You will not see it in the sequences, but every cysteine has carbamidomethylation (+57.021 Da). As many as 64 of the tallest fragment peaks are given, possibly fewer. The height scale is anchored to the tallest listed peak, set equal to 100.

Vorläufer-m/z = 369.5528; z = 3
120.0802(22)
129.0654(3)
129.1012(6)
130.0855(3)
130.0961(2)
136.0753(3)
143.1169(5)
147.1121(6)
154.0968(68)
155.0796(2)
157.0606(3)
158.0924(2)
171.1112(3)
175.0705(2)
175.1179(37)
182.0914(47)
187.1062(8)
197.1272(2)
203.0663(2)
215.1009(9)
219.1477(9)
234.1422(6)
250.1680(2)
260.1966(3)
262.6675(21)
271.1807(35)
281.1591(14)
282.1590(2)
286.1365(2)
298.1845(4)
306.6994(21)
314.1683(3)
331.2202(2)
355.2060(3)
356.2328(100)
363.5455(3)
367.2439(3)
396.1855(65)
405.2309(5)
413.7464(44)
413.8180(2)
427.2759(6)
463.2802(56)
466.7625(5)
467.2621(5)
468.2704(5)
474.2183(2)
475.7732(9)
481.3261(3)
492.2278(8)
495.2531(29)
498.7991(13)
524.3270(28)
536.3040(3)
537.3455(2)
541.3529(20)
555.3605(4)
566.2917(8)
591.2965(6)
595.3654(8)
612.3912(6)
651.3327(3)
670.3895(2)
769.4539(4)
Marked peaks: no assignments
Match: unknown
Neutral mass: 1105.637 Da

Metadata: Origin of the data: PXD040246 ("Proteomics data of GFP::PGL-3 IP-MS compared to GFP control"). In terms of species, the sample is from Caenorhabditis elegans. Conditions of this sample: material: embryos; treatment: heat stress (26 °C); extract: GFP-Trap immunoprecipitation. The peptides come from proteins digested with trypsin. Mass spectrometer: Orbitrap Exploris 480. Fragmentation method: HCD.